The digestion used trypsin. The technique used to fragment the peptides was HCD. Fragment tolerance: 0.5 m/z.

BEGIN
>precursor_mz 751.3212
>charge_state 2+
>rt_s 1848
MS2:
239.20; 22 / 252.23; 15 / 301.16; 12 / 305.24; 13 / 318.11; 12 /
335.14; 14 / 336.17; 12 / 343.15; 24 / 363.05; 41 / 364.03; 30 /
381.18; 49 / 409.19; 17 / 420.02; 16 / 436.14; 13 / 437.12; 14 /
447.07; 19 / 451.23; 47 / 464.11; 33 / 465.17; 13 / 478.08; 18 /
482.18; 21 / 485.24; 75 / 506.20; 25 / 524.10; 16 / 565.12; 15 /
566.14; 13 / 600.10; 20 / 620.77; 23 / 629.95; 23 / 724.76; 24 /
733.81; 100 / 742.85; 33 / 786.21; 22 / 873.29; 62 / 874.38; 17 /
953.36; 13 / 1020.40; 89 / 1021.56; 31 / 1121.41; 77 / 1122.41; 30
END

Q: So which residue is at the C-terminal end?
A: Residue: arginine (R).

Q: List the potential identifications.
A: ENHTFSGEDYFR
Estimated confidence: confident

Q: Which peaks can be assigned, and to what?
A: y3 at 485.24 | y4 at 600.10 | y6 at 786.21 | y7 at 873.29 | y7(2+) at 437.12 | y8 at 1020.40 | y9 at 1121.41 | y10(2+) at 629.95 | b3 at 381.18 | b4 at 482.18 | y10-H2O(2+) at 620.77 | b3-H2O at 363.05 | b4-H2O at 464.11 | y7 iso1 at 874.38 | y8 iso1 at 1021.56 | y9 iso1 at 1122.41

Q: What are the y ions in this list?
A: y3, y4, y6, y7, y8, y9 and y10.

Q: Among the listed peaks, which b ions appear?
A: b3 and b4.

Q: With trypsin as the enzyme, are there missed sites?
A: Zero missed sites.